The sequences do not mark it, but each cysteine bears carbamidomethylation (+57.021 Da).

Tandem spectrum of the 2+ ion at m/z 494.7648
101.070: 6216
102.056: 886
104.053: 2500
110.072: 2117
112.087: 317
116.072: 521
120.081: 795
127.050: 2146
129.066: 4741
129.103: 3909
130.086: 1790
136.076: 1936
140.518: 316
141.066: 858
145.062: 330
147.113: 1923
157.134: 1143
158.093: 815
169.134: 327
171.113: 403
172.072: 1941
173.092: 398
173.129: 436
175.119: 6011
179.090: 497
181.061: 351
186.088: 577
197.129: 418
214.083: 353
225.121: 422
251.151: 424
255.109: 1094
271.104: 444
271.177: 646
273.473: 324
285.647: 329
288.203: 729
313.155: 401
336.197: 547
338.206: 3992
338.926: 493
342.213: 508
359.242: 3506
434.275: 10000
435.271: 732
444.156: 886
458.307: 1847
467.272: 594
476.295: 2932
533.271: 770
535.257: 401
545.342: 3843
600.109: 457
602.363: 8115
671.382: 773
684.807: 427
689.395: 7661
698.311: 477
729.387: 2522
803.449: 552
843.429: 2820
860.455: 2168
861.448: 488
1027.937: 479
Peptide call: GAGNSGSVAIR, secure, 99%
Chemical formula: C39H69N15O15 | Calculated monoisotopic mass: 987.5098 Da | Mass error: +5.3 ppm | Explained intensity: 53% | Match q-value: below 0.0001 | Observed mass: 987.515 Da | Residues the ladder does not order: G1-A2
What each peak is:
602.363  y6
689.395  y7
101.070  a2
175.119  y1
129.066  b2
545.342  y5
359.242  y3
843.429  y9-NH3
860.455  y9
127.050  internal-SG-H2O
172.072  internal-GN
458.307  y4
158.093  a3
671.382  y7-H2O
288.203  y2
271.177  y2-NH3
186.088  b3
336.197  y7-H2O++
342.213  y3-NH3
171.113  internal-VA
145.062  internal-SG
112.087  imm(R-NH3)

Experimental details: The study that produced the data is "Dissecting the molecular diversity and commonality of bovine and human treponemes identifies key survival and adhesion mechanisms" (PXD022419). Sample details: material: cell pellet. The peptides come from proteins digested with trypsin. Instrument = Q Exactive.